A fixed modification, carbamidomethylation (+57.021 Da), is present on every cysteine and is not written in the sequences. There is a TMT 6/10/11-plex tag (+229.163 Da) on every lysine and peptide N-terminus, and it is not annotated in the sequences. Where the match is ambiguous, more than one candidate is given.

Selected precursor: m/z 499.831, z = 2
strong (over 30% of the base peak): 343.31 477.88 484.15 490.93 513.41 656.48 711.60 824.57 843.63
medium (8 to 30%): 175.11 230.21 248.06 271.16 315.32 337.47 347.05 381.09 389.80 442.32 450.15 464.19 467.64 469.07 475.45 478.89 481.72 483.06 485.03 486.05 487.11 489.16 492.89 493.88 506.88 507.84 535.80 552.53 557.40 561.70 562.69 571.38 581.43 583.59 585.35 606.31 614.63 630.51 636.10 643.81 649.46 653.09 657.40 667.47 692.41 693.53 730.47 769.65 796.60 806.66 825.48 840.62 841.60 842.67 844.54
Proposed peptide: LVAPTLR (good)
Mods: only the fixed ones; Bonds covered: 5 of 6
Peak annotations:
m/z 175.11: y(1) +R
m/z 557.40: y(5)
m/z 656.48: y(6) +V
m/z 343.31: b(1) +L
m/z 442.32: b(2) +V
m/z 513.41: b(3) +A
m/z 711.60: b(5) +PT
m/z 824.57: b(6) +L
m/z 693.53: b(5)-H2O
m/z 315.32: a(1)
m/z 490.93: prec-H2O²⁺
m/z 657.40: y(6)+i
m/z 825.48: b(6)+i

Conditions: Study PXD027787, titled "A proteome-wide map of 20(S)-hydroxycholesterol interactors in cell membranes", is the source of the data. The sample was sourced from Mus musculus. Cleaved with trypsin. Peptides were fragmented with CID. Fragment tolerance: 0.5 m/z.